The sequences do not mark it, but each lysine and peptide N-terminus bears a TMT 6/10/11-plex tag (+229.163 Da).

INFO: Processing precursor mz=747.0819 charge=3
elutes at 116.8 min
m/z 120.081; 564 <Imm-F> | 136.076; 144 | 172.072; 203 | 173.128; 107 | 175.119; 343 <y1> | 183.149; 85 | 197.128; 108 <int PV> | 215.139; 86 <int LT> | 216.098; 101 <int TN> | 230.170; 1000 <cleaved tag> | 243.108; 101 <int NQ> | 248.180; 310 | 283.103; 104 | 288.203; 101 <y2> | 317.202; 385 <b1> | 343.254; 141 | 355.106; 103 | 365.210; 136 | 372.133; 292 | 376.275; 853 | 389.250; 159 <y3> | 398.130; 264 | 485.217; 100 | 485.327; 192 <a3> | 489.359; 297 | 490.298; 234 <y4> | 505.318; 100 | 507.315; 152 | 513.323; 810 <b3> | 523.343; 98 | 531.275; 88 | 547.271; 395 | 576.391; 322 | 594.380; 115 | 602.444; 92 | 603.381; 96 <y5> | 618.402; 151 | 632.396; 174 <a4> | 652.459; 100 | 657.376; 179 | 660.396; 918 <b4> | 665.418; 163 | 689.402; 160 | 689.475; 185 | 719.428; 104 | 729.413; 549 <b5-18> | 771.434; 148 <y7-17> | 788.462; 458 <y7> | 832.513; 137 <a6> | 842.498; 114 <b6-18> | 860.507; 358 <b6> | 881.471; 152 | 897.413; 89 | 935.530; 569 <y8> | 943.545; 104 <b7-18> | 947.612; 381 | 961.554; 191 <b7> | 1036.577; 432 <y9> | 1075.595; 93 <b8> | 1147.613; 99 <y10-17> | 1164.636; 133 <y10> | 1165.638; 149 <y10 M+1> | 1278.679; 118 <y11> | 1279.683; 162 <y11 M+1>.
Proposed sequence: SPVFSLTNQTFQGLTTIR
Confidence in the match: 99%
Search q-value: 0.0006
Protein match: LD17001p (rdog, Q961D3)
Residues the ladder does not order: P2-V3, S5-L6, Q12-G13

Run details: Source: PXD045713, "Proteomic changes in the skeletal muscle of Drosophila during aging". Origin (species): Drosophila melanogaster. Sample details: run type: fraction series; strain: w1118; material: thorax (skeletal muscle), male; mixed conditions: age 1 week and 8 weeks; fraction: 14. Cleaved with trypsin. Fragmentation was carried out by HCD, with Orbitrap Fusion as the instrument.